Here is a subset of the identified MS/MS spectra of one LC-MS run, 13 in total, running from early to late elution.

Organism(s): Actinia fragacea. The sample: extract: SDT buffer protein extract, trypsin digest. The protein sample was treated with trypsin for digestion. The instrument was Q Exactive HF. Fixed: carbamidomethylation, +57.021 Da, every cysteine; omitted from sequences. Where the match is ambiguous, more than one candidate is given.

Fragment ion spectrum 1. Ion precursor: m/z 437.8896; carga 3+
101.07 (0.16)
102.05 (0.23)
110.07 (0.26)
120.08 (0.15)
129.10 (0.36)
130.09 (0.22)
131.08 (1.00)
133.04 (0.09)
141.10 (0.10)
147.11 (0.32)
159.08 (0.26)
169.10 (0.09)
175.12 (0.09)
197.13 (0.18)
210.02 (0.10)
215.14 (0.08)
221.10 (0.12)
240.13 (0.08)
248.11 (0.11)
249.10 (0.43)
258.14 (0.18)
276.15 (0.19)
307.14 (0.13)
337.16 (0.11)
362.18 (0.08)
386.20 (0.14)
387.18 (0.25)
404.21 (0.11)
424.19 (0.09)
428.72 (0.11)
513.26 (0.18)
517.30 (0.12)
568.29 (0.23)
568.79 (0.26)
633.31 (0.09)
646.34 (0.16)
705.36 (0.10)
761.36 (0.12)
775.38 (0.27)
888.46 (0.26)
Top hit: SAQHIEEIQEK [very strong]
Formula: C55H90N16O21
Error: +0.2 ppm
Intensity explained: 71%
Observed mass: 1310.647 Da
Marked peaks: a2 = 131.08, y1-H2O = 129.10, y1 = 147.11, y6 = 775.38, y9-NH3²⁺ = 568.79, immonium H = 110.07, b2 = 159.08, y7 = 888.46, y3-NH3 = 387.18, y9-H2O²⁺ = 568.29, immonium E = 102.05, y1-NH3 = 130.09, y2 = 276.15, y2-H2O = 258.14, y8²⁺ = 513.26, immonium Q = 101.07, y5 = 646.34, y3-H2O = 386.20, y4 = 517.30, y3 = 404.21, int(AQH) = 337.16, b4 = 424.19

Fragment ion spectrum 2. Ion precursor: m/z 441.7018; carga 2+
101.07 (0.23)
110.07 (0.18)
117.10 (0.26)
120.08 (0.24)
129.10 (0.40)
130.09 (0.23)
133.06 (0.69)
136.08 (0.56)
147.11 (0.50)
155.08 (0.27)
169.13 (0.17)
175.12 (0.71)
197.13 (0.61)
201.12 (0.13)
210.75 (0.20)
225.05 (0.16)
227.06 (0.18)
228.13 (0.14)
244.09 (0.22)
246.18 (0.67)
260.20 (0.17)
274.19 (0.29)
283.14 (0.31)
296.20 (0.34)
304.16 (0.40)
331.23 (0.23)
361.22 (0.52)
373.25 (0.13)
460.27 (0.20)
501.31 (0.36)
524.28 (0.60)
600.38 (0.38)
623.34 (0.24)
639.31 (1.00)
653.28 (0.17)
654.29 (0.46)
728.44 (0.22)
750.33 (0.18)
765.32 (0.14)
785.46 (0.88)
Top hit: DQDYSVR [very strong]
Formula: C36H55N11O15
Error: +1.3 ppm
Intensity explained: 32%
Observed mass: 881.389 Da
Marked peaks: y5 = 639.31, y1 = 175.12, y4 = 524.28, immonium Y = 136.08, y3 = 361.22, y2 = 274.19, immonium Q = 101.07, b2 = 244.09, b2-NH3 = 227.06, y6-NH3 = 750.33

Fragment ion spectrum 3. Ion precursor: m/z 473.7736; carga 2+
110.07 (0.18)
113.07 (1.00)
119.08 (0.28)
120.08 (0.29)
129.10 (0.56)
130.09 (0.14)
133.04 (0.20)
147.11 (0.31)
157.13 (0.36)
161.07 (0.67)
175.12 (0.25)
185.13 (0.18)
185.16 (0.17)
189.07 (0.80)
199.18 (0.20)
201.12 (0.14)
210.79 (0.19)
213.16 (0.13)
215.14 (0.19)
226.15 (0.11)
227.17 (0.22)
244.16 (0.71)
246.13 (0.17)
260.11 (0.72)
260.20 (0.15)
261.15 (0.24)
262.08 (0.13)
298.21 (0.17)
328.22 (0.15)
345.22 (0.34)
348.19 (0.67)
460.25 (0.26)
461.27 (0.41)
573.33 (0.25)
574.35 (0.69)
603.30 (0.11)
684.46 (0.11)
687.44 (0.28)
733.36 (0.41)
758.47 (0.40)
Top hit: GMAIIISNK [very strong]
Formula: C41H75N11O12S
Error: +1.0 ppm
Intensity explained: 55%
Observed mass: 945.533 Da
Marked peaks: b2 = 189.07, b3 = 260.11, y5 = 574.35, a2 = 161.07, y3 = 348.19, y1-H2O = 129.10, y4 = 461.27, y7 = 758.47, int(AI-CO) = 157.13, y1 = 147.11, y6 = 687.44, y2 = 261.15, int(II) = 227.17, int(II-CO) = 199.18, int(AI) = 185.13, int(AII) = 298.21, y1-NH3 = 130.09, int(IS) = 201.12
Likely co-fragmented peptide: GGVCIDLGR/2 at m/z 473.74, with y1 = 175.12, y3 = 345.22, y4 = 460.25, y5 = 573.33, y6 = 733.36

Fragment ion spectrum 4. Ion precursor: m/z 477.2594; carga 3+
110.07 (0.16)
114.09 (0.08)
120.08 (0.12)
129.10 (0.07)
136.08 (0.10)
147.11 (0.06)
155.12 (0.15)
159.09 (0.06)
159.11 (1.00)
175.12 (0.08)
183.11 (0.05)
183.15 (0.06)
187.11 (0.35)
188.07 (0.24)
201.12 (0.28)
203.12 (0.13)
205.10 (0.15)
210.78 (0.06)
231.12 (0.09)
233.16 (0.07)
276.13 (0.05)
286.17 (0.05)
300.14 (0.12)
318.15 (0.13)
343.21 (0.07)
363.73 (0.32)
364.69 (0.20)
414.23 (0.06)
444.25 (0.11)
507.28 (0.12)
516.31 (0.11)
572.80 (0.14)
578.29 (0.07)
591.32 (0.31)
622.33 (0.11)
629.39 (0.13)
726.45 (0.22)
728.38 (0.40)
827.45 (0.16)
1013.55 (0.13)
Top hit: SVVMSVVHFTPAR [very strong]
Formula: C64H104N18O17S
Error: +1.1 ppm
Intensity explained: 63%
Observed mass: 1428.756 Da
Marked peaks: a2 = 159.11, y6 = 728.38, b2 = 187.11, y5 = 591.32, y6²⁺ = 364.69, y7 = 827.45, immonium H = 110.07, y10²⁺ = 572.80, int(VMS) = 318.15, int(VM-CO) = 203.12, y9 = 1013.55, int(VMS-H2O) = 300.14, y9²⁺ = 507.28, immonium F = 120.08, y11²⁺ = 622.33, y4 = 444.25, int(VM) = 231.12, y1 = 175.12, y3 = 343.21, y7²⁺ = 414.23, b3 = 286.17

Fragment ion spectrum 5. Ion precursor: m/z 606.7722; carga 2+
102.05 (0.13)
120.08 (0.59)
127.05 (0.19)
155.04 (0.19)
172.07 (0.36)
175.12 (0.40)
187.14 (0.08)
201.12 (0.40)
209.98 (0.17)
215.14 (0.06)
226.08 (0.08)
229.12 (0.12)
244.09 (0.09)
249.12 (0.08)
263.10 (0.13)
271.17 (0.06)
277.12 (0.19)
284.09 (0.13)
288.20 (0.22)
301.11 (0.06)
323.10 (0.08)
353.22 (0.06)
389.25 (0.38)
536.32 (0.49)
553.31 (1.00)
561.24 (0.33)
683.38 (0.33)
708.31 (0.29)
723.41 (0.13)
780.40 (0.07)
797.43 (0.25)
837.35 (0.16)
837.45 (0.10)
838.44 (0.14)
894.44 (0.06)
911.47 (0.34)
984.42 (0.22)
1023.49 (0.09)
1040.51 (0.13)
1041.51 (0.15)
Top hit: EVFEFPCER [very strong]
Formula: C54H77N13O17S
Error: +1.4 ppm
Intensity explained: 31%
Observed mass: 1211.530 Da
Marked peaks: immonium F = 120.08, y1 = 175.12, a2 = 201.12, y4 = 561.24, y5 = 708.31, y7 = 984.42, y6 = 837.35, a1 = 102.05, b2 = 229.12

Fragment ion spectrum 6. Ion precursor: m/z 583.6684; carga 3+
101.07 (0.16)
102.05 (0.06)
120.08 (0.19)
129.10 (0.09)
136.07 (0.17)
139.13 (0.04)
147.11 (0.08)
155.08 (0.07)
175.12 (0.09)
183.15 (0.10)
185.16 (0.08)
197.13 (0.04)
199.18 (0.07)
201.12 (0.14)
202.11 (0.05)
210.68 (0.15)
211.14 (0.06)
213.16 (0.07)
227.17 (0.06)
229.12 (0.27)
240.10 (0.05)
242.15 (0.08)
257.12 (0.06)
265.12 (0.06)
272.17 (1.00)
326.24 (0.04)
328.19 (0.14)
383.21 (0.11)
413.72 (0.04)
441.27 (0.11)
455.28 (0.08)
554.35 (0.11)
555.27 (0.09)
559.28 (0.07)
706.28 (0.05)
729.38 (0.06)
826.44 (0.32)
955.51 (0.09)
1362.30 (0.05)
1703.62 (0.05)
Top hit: VEVILIQQPGLTADPR [very strong]
Formula: C78H133N21O24
Error: +0.1 ppm
Intensity explained: 70%
Observed mass: 1747.983 Da
Marked peaks: y2 = 272.17, y8 = 826.44, b2 = 229.12, immonium Q = 101.07, a2 = 201.12, b3 = 328.19, b5 = 554.35, b4 = 441.27, y1 = 175.12, int(PGLTAD) = 555.27, int(IQ) = 242.15, int(VI-CO) = 185.16, int(EVIL) = 455.28, int(VI) = 213.16, y5 = 559.28, int(IL-CO) = 199.18, int(PG) = 155.08, int(QQ) = 257.12, int(IL) = 227.17, immonium E = 102.05, y7 = 729.38, y8²⁺ = 413.72, int(VIL) = 326.24

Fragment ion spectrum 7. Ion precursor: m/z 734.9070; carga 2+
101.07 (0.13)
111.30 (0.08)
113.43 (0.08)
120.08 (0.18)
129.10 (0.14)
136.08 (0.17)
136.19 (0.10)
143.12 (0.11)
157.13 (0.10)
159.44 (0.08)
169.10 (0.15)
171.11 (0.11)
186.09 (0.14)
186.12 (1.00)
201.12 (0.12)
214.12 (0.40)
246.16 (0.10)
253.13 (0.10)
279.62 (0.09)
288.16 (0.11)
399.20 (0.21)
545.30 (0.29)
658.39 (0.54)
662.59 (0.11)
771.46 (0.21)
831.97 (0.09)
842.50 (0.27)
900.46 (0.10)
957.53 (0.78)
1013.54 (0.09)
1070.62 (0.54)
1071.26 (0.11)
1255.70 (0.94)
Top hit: NVGQIDAIIGLEAR [very strong]
Formula: C63H109N19O21
Error: -3.5 ppm
Intensity explained: 76%
Observed mass: 1467.799 Da
Marked peaks: a2 = 186.12, y12 = 1255.70, y9 = 957.53, y6 = 658.39, y10 = 1070.62, b2 = 214.12, y5 = 545.30, y8 = 842.50, b4 = 399.20, y7 = 771.46, int(GQ) = 186.09, immonium Q = 101.07, int(IG-CO) = 143.12, int(IG) = 171.11, y2 = 246.16, b3-H2O = 253.13

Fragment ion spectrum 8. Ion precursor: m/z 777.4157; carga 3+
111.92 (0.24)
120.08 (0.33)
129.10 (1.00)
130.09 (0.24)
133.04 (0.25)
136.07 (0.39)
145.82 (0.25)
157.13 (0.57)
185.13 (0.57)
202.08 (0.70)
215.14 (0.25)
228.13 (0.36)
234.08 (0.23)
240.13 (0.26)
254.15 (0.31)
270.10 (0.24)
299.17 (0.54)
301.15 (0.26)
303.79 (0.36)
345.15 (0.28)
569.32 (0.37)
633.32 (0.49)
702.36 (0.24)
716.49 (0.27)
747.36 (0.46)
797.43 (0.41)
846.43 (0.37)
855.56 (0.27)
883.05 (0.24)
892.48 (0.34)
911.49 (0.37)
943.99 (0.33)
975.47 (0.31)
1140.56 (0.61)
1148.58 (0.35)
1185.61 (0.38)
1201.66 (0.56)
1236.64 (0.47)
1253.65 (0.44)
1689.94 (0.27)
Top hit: LANFTILEKDPLEVNPM(+15.99)EIK [strong]
Formula: C105H172N24O33S
Error: +0.6 ppm
Intensity explained: 42%
Observed mass: 2329.225 Da
Marked peaks: y1-H2O = 129.10, a2 = 157.13, b2 = 185.13, b3 = 299.17, y5 = 633.32, y11-CH4SO = 1236.64, y6 = 747.36, y10 = 1185.61, y7 = 846.43, y5-CH4SO = 569.32, y15²⁺ = 892.48, immonium F = 120.08, y8 = 975.47, y1-NH3 = 130.09

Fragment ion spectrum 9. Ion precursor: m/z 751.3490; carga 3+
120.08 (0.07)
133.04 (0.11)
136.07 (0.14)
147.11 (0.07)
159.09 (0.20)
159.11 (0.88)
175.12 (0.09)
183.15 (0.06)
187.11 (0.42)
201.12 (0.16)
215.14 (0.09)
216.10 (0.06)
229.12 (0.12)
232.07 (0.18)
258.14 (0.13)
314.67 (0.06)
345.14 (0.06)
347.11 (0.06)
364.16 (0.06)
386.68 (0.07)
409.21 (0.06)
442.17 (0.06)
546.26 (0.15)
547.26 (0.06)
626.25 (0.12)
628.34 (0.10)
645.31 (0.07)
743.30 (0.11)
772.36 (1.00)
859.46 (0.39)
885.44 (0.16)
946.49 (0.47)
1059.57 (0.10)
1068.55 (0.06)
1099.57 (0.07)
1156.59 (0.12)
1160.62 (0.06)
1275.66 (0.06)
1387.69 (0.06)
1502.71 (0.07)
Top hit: SVACWFDTEGTLIPEHFDK [very strong]
Formula: C102H146N24O32S
Error: -0.2 ppm
Intensity explained: 62%
Observed mass: 2251.025 Da
Marked peaks: y6 = 772.36, a2 = 159.11, b2 = 187.11, immonium W = 159.09, int(AC) = 232.07, y7 = 885.44, y4 = 546.26, b3 = 258.14, y10 = 1156.59, int(PEHFD) = 626.25, immonium C(cam) = 133.04, int(TL) = 215.14, y6²⁺ = 386.68, y9 = 1099.57, immonium F = 120.08, y1 = 147.11, y3 = 409.21, int(CW) = 347.11, int(PEH) = 364.16

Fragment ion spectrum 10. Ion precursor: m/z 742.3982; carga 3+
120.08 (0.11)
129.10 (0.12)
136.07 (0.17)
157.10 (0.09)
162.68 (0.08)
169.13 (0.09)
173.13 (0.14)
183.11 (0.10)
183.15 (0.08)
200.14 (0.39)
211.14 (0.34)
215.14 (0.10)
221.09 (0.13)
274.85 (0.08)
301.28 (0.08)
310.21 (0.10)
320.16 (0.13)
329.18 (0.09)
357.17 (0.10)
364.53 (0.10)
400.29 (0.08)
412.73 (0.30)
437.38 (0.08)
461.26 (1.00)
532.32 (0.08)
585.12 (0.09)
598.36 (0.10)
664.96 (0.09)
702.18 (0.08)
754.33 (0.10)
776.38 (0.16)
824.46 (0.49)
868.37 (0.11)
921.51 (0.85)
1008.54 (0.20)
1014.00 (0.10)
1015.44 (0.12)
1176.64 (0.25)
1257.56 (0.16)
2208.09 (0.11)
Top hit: YGVVLDEISQLSPPEVQPVR [strong]
Formula: C100H161N25O32
Error: -0.5 ppm
Intensity explained: 55%
Observed mass: 2224.173 Da
Marked peaks: y8²⁺ = 461.26, y8 = 921.51, y7 = 824.46, y7²⁺ = 412.73, y9 = 1008.54, immonium Y = 136.07, b7 = 776.38, b2 = 221.09, b3 = 320.16, int(GV-CO) = 129.10, y5 = 598.36, int(EVQ) = 357.17, int(ISQ) = 329.18, int(GV) = 157.10

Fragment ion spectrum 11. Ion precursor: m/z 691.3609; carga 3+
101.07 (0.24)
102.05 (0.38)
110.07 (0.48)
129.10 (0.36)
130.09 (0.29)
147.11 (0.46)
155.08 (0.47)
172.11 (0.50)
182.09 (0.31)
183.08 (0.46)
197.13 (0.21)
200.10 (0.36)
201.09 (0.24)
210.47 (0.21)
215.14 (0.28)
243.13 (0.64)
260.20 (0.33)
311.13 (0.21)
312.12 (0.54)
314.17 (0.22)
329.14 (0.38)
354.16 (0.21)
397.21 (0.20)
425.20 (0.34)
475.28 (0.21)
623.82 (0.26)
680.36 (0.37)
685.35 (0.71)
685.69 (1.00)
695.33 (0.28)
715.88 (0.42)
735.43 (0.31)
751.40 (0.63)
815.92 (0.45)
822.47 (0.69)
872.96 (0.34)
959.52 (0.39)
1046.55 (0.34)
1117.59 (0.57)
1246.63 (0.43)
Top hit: QAELEAALEASHSFLSQIK [very strong]
Formula: C91H146N24O31
Error: +1.1 ppm
Intensity explained: 90%
Observed mass: 2071.061 Da
Marked peaks: p-NH3³⁺ = 685.69, p-H2O³⁺ = 685.35, y7 = 822.47, int(EL) = 243.13, y14²⁺ = 751.40, y10 = 1117.59, b3-NH3 = 312.12, a2 = 172.11, immonium H = 110.07, y1 = 147.11, b2-NH3 = 183.08, y15²⁺ = 815.92, y11 = 1246.63, y13²⁺ = 715.88, y8 = 959.52, immonium E = 102.05, b3 = 329.14, y12²⁺ = 680.36, b2 = 200.10, y1-H2O = 129.10, y9 = 1046.55, b4-NH3 = 425.20, y2 = 260.20, y6 = 735.43, b2-H2O = 182.09, y1-NH3 = 130.09, b7-H2O = 695.33, int(EL-CO) = 215.14, y11²⁺ = 623.82, a1 = 101.07, int(AE) = 201.09, int(AEL) = 314.17, y4 = 475.28, b3-H2O = 311.13

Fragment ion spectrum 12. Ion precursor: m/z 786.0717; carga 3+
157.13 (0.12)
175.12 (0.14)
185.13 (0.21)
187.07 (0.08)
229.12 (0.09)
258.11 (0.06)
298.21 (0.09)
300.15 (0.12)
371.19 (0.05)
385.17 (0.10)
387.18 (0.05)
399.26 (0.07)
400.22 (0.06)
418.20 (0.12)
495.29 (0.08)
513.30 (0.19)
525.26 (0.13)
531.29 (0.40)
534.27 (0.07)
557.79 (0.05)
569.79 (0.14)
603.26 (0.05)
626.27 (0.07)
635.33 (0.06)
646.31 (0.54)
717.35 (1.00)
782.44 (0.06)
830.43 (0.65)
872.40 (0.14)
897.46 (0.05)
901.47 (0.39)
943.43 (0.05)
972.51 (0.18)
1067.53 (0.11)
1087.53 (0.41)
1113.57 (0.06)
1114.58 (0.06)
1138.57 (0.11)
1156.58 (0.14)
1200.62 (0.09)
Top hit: LAITNPTADTSAIDAAIADLNER [very strong]
Formula: C99H166N28O38
Error: +0.6 ppm
Intensity explained: 87%
Observed mass: 2355.193 Da
Marked peaks: y6 = 717.35, y7 = 830.43, y5 = 646.31, y10 = 1087.53, y4 = 531.29, y8 = 901.47, b2 = 185.13, b5 = 513.30, y9 = 972.51, b12 = 1156.58, y1 = 175.12, y3 = 418.20, int(AID) = 300.15, a2 = 157.13, b12-H2O = 1138.57, b11-H2O = 1067.53, int(PTAD) = 385.17, b3 = 298.21, y11 = 1200.62, int(ID) = 229.12, b5-H2O = 495.29, int(AD) = 187.07, b4 = 399.26, int(AITN) = 400.22, int(DAA) = 258.11, b8 = 782.44, b9 = 897.46, int(SAID) = 387.18, int(AIDA) = 371.19

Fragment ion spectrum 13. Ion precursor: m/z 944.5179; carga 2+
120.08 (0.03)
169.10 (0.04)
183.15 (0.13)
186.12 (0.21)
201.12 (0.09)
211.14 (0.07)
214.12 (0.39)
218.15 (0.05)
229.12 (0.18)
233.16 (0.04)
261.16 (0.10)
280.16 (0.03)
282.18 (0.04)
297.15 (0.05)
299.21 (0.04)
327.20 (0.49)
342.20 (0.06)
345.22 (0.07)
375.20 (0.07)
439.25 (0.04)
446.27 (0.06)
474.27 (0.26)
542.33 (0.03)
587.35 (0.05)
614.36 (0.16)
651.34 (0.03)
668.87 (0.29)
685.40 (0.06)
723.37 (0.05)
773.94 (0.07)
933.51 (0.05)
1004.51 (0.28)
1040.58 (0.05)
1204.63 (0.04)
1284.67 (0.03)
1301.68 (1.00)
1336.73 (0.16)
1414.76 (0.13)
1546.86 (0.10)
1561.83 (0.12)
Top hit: NVIFLPSLPVNSFDVAR [strong]
Formula: C88H138N22O24
Error: -2.2 ppm
Intensity explained: 69%
Observed mass: 1887.021 Da
Marked peaks: y12 = 1301.68, b3 = 327.20, b2 = 214.12, y9 = 1004.51, b4 = 474.27, a2 = 186.12, y13 = 1414.76, int(LP-CO) = 183.15, y14 = 1561.83, int(IF) = 261.16, int(SL) = 201.12, y3 = 345.22, int(LP) = 211.14, a4 = 446.27, b5 = 587.35, a3 = 299.21, y11 = 1204.63, int(IF-CO) = 233.16, y12²⁺ = 651.34, immonium F = 120.08